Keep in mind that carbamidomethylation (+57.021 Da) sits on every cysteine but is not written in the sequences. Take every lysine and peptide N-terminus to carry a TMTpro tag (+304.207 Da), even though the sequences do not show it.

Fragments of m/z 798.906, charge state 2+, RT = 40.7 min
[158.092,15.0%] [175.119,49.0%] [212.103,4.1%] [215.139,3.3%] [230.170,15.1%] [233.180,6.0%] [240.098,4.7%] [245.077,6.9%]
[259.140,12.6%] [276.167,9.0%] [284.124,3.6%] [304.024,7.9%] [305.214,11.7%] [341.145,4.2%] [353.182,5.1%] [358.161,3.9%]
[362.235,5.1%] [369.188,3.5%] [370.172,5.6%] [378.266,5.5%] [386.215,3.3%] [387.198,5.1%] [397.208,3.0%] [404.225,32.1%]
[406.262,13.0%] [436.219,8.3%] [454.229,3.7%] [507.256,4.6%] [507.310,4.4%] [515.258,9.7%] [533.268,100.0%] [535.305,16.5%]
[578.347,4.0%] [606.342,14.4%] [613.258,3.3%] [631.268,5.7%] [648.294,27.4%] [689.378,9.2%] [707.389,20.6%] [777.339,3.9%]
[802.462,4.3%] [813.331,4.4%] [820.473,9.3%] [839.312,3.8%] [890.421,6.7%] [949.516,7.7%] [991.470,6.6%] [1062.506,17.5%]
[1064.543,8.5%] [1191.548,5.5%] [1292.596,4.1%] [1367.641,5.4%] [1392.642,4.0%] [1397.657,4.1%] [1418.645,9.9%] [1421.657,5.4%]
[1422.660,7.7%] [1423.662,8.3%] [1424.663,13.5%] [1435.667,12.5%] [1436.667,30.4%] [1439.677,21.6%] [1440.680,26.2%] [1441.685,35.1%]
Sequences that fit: {"TEATLEDEQTR": 0.99}
PTMs: only the fixed ones
Molecular formula: C59[13C]7H110N16[15N]2O27
Monoisotopic mass: 1595.7963 Da
Explained intensity: 61%
Bonds covered: 10 of 10
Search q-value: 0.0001
Observed mass: 1595.797 Da
Order not shown by the fragments: none
Explained peaks:
158.09,y_1-NH3
175.12,y_1
215.14,TL internal
245.08,ED internal
259.14,y_2-NH3
276.17,y_2
305.21,intact tag
358.16,LED internal
378.27,a_1
386.22,y_3-H2O
387.20,y_3-NH3
404.23,y_3
406.26,b_1
507.31,a_2
515.26,y_4-H2O
533.27,y_4
535.31,b_2
578.35,a_3
606.34,b_3
631.27,y_5-NH3
648.29,y_5
689.38,b_4-H2O
707.39,b_4
777.34,y_6
802.46,b_5-H2O
820.47,b_5
890.42,y_7
949.52,b_6
991.47,y_8
1062.51,y_9
1064.54,b_7
1191.55,y_10

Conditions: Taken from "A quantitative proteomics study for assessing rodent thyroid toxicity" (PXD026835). Sample origin: Rattus norvegicus. Sample conditions: strain: Wistar (RjHan:WI), male; material: liver; fraction: 2. The proteins had been digested by trypsin. Fragmentation: HCD; instrument: Q Exactive HF.